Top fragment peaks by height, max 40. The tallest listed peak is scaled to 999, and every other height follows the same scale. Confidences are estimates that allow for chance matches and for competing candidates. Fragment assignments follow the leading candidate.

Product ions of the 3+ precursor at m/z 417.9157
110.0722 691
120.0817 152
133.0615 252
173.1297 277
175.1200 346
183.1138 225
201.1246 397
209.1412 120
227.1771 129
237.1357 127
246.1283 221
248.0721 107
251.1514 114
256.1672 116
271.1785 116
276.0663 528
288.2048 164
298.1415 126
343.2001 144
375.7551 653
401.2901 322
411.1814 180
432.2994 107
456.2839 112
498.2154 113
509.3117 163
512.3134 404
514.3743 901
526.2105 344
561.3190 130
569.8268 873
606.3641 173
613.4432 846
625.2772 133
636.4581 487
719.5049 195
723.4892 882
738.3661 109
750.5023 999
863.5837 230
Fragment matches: immonium H at 110.0722; y1 at 175.1200; a2 at 201.1246; internal-HV-CO at 209.1412; internal-LL at 227.1771; internal-HV at 237.1357; internal-DC(cam)-CO at 248.0721; internal-IH at 251.1514; y2-NH3 at 271.1785; internal-DC(cam) at 276.0663; y2 at 288.2048; y6++ at 375.7551; y3 at 401.2901; internal-C(cam)IH at 411.1814; y7++ at 432.2994; y8++ at 512.3134; y4 at 514.3743; internal-DC(cam)IH at 526.2105; y9-NH3++ at 561.3190; y9++ at 569.8268; y5 at 613.4432; b6 at 738.3661; y6 at 750.5023; y7 at 863.5837
Assignment: LDC(cam)IHVLLIR
Confidence in the match: 99%
Mods: carbamidomethylation on C3 | Matched intensity: 70% | Source protein: Nuclear pore complex protein Nup155 (NUP155, O75694) | Position in protein: 1324-1333 | Protein's organism: Homo sapiens | Precursor neutral mass: 1250.725 Da | Order not shown by the fragments: none

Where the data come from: The origin of the sample is Homo sapiens. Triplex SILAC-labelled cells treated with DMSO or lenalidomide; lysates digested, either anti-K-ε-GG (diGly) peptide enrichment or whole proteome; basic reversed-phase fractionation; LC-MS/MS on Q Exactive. Experimental condition: extract: whole proteome; method: triplex SILAC (light/medium/heavy), basic reversed-phase fractionation, Q Exactive; silac mix: light DMSO, medium lenalidomide 1 uM, heavy lenalidomide 10 uM; fraction: 22. The method of fragmentation was HCD.